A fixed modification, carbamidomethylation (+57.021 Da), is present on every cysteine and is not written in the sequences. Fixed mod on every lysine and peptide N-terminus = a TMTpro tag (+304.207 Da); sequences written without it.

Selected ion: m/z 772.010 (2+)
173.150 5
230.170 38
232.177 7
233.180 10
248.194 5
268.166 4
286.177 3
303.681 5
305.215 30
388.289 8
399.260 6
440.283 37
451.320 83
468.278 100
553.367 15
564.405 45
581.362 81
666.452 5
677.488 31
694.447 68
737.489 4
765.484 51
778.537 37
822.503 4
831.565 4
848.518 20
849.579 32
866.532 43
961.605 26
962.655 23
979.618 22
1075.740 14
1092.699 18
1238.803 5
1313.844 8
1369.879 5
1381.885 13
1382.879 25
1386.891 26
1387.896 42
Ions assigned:
268.166 → internal LAT-H2O
286.177 → internal LAT
305.215 → intact tag
399.260 → internal ILAT
440.283 → a1
451.320 → y1
468.278 → b1
553.367 → a2
564.405 → y2
581.362 → b2
666.452 → a3
677.488 → y3
694.447 → b3
737.489 → a4
765.484 → b4
778.537 → y4
831.565 → y5-H2O
848.518 → b5-H2O
849.579 → y5
866.532 → b5
961.605 → b6-H2O
962.655 → y6
979.618 → b6
1075.740 → y7
1092.699 → b7
Ranked matches:
- YILATLLK: 99%
Mods: only the fixed ones
Theoretical neutral mass: 1542.0042 Da
Share of listed intensity explained: 80%
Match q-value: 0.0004
From protein: Aspartate--tRNA ligase, mitochondrial (DARS2, Q6PI48)
Residues: 551-558
Precursor neutral mass: 1542.005 Da
Residues whose order the peaks leave open: none

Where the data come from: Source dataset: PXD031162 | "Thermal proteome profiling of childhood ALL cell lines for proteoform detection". Species: Homo sapiens. Cells heated 3 min at 8 temperatures (41–63 °C), freeze-thaw lysis, soluble fraction digested with Lys-C/trypsin, TMTpro 16-plex labeled (two cell lines per set), HiRIEF fractionation (pI 3-10), nanoLC C18 on Q Exactive HF, DDA top5 HCD. The sample: material: cells; health: childhood B cell precursor acute lymphoblastic leukemia; extract: soluble protein after heat treatment; fraction: 56. enzyme=trypsin. Fragmentation: HCD; instrument: Q Exactive HF.